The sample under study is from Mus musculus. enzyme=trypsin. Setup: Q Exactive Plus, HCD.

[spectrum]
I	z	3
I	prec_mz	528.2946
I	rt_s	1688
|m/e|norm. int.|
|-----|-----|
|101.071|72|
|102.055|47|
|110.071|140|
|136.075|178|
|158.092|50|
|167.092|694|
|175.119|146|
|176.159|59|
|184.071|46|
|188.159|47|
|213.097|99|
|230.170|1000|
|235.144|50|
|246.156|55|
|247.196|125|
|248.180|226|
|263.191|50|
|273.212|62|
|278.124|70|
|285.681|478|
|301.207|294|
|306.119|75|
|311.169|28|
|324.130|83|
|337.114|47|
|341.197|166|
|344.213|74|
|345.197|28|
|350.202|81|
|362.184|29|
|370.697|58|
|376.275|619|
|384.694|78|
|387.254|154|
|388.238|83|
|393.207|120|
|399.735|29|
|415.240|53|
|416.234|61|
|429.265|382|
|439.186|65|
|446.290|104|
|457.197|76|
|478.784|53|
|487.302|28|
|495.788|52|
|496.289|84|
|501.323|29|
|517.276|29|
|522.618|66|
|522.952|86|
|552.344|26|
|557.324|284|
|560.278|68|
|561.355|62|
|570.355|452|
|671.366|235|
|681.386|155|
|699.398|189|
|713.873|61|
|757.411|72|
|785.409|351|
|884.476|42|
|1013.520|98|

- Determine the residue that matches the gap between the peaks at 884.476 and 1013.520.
  The interval measures 129.044 and matches glutamate (E), residue mass 129.043.

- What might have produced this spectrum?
    (tmt)-AQQNNVEH(cam)K(tmt), probability 0.90

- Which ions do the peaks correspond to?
  101.071: imm(Q); 102.055: imm(E); 110.071: imm(H); 230.170: tag ion; 273.212: a1; 285.681: y2^2; 301.207: b1; 306.119: internal-EH(cam)-18; 324.130: internal-EH(cam); 341.197: y3-18^2; 350.202: y3^2; 376.275: y1; 399.735: y4^2; 429.265: b2; 522.618: prec-17^3; 522.952: prec-17^3 M+1; 552.344: y2-18; 557.324: b3; 570.355: y2; 671.366: b4; 681.386: y3-18; 699.398: y3; 757.411: a5; 785.409: b5; 884.476: b6; 1013.520: b7

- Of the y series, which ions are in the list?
  y1, y2, y3 and y4.

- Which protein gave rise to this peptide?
  Small ribosomal subunit protein eS7 (Rps7, P62082), residues 161 to 169.

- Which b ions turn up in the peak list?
  b1, b2, b3, b4, b5, b6 and b7.

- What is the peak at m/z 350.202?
  The annotation at m/z 350.202 is y3^2, which stands for the last 3 residues (EHK), charge 2+.